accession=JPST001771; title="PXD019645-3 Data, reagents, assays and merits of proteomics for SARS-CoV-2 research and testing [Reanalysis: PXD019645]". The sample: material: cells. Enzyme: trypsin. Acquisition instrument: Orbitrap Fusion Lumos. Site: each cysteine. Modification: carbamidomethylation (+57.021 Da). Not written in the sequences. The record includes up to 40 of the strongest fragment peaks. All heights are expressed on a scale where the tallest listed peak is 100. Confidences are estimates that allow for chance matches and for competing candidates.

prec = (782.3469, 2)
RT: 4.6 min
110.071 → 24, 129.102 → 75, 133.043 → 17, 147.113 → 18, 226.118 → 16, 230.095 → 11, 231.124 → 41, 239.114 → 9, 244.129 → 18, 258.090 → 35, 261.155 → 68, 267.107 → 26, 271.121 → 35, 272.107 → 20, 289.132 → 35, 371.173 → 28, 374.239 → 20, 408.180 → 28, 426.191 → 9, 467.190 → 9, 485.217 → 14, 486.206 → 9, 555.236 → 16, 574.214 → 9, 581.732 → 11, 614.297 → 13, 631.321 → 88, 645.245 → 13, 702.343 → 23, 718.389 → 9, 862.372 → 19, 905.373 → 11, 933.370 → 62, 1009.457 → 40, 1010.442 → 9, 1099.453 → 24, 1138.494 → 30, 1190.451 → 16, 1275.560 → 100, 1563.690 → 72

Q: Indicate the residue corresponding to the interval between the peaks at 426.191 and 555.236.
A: That is a gap of 129.045, so it matches glutamate (E) (residue mass 129.043).

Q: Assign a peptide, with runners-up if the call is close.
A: CKHEFCAPCINK (confidence 99%)

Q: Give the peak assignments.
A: 110.07 is Imm-H, 129.10 is y1-H2O, 133.04 is a1, 147.11 is y1, 230.10 is int(PC-CO), 239.11 is int(HE-CO), 244.13 is y2-NH3, 258.09 is int(PC), 261.16 is y2, 267.11 is int(HE), 271.12 is b2-H2O, 272.11 is b2-NH3, 289.13 is b2, 371.17 is int(PCI), 374.24 is y3, 408.18 is b3-H2O, 426.19 is b3, 467.19 is b7 2+, 485.22 is int(PCIN), 555.24 is b4, 614.30 is y5-NH3, 631.32 is y5, 905.37 is a7, 933.37 is b7, 1009.46 is y8, 1138.49 is y9, 1190.45 is b9, 1275.56 is y10, 1563.69 is precursor